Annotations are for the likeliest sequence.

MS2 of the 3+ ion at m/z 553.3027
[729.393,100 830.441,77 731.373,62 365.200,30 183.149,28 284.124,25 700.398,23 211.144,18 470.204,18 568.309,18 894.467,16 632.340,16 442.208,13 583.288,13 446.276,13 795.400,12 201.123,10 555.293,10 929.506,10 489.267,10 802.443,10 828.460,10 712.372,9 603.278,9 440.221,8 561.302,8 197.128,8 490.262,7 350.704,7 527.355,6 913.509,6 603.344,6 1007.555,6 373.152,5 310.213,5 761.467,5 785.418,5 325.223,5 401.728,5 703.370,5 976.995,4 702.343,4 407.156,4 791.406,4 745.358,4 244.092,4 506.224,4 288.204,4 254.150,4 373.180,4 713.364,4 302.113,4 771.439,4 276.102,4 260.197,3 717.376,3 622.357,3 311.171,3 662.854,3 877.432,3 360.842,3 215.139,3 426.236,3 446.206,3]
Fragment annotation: y2 +LK at 260.197, y3 +W at 446.276, y4 +D at 561.302, y5 +A at 632.340, y6 +P at 729.393, y6 2+ at 365.200, y7 +V at 828.460, b3 +KPV at 325.223, b6 +GGE at 568.309, b7 +Y at 731.373, b8 +V at 830.441, b9 +V at 929.506, y6-NH3 at 712.372, b7-H2O at 713.364, a8 at 802.443, internal PV at 197.128, internal GGE at 244.092, internal PVG at 254.150, internal PAD at 284.124, internal DW at 302.113, internal PVGG at 311.171, internal ADW at 373.152, internal GGEY at 407.156, internal PADW at 470.204, internal PADWL at 583.288, internal PVGGEY at 603.278
Candidates, best first:
1. KPVGGEYVVPADWLK, 99%
Mass error: -0.8 ppm; Share of listed intensity explained: 63%; Cleavages seen: 9 of 14; Protein match: ABC transporter, periplasmic substrate-binding protein (CT0670, Q8KEL8); Position in protein: 270-284; Observed mass: 1656.886 Da; Order taken from the database: K1-V3, G4-E6, L14-K15
Probably mixed in: DLAM(ox)QVAAAAPIEVSR (3+, m/z 553.29): y4 at 490.262, y5 at 603.344, y6 at 700.398, b7 at 745.358, y7 at 771.439, y9 at 913.509

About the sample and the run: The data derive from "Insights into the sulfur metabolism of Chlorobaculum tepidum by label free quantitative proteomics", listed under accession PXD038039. The sample analysed here came from Chlorobaculum tepidum TLS. Sample details: material: whole cell lysate; time: 40 hours post incubation. Digestion enzyme: trypsin. The experiment used HCD for fragmentation.